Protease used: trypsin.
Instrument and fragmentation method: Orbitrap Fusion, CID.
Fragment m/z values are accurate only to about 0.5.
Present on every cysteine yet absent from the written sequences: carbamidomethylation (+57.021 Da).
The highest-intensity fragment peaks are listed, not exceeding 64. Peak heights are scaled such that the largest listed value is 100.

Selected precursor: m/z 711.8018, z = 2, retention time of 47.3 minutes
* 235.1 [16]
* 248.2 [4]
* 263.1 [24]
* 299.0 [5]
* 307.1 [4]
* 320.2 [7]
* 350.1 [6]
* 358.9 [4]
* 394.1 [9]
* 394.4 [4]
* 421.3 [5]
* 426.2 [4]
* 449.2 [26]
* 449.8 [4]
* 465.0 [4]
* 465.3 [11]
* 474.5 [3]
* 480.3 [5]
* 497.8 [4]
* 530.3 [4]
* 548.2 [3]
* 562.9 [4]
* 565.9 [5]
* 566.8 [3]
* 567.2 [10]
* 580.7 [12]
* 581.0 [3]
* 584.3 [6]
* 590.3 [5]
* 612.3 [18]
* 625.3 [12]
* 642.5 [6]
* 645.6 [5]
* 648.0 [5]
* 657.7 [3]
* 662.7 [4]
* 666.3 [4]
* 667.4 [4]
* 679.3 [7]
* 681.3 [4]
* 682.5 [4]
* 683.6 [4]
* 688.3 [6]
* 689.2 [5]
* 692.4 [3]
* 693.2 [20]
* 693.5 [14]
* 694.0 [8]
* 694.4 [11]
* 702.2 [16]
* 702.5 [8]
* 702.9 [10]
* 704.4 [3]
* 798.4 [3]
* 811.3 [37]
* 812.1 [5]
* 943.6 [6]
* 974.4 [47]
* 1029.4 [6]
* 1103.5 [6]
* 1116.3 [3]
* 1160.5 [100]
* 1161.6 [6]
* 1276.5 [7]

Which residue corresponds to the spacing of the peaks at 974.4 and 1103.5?
Here the gap is 129.1, a match for glutamate (E) with its residue mass of 129.0.

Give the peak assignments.
307.1 y2, 394.1 y3, 465.3 y4, 625.3 y5, 811.3 y7, 974.4 y8, 1103.5 y9, 1160.5 y10, 580.7 y10(2+), 263.1 b2, 320.2 b3, 449.2 b4, 612.3 b5, 798.4 b7, 1029.4 b9, 1116.3 b10, 1276.5 b11, 235.1 a2, 421.3 a4, 584.3 a5, 702.9 precursor-H2O(2+), 1161.6 y10 isotope

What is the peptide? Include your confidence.
YVGEYVSCASCK
Confidence in the match: near certain, 99%
Lower-ranked matches: none close

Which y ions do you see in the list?
y2, y3, y4, y5, y7, y8, y9 and y10.

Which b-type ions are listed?
b2, b3, b4, b5, b7, b9, b10 and b11.

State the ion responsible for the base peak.
The signal at m/z 1160.5 corresponds to y10, namely the last 10 residues (GEYVSCASCK), charge 1+.

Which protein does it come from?
Translation initiation factor IF2/IF5 domain-containing protein (AB1Y20_003655, A0AB34J7V1), residues 304 to 315.